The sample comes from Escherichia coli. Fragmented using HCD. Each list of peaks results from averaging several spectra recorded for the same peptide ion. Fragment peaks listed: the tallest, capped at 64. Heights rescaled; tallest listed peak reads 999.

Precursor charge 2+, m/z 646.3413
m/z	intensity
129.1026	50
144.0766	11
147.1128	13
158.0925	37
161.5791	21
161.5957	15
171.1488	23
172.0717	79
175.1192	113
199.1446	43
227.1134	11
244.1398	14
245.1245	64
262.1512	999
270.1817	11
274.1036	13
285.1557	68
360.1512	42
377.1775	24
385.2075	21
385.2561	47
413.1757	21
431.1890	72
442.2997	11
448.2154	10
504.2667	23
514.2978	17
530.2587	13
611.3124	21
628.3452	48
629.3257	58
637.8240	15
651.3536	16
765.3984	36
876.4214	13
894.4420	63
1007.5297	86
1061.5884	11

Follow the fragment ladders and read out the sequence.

Neutral precursor mass: 1290.668 Da, from m/z 646.3413 at charge 2+.

The y ions, taken from the C-terminus, build up from water plus a proton (19.018):
y1 175.1192: +156.1014 = R
y3 385.2561: +210.1369 = a mass that would fit L/I + P
y4 514.2978: +129.0417 = E
y5 651.3536: +137.0558 = H
y6 765.3984: +114.0448 = N
y7 894.4420: +129.0436 = E
y8 1007.5297: +113.0877 = L/I
Final y -> MH+: 284.15 = a mass that would fit F + H, or Q + R

We read the b series from the N-terminus, starting from a proton (1.007):
b2 172.0717: +171.0644 = a mass that would fit G + N
b3 285.1557: +113.0840 = L/I

Sequence with mass gaps: [171.0644 Da]LLENHE[210.1369 Da]R. Any L could be I.

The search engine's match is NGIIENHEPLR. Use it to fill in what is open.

The gap of 171.0644 is NG, calculated 171.064.
The gap of 210.1369 is PL, calculated 210.137.
Whole peptide: calculated 1290.668 Da, measured 1290.668.

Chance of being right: 99%
Marked peaks:
* 175.1192 = y_1+
* 385.2561 = y_3+
* 514.2978 = y_4+
* 651.3536 = y_5+
* 765.3984 = y_6+
* 894.4420 = y_7+
* 1007.5297 = y_8+
* 504.2667 = y_8++
* 172.0717 = b_2+
* 285.1557 = b_3+
* 158.0925 = y_1-NH3+
* 144.0766 = a_2+
* 637.8240 = parent-NH3++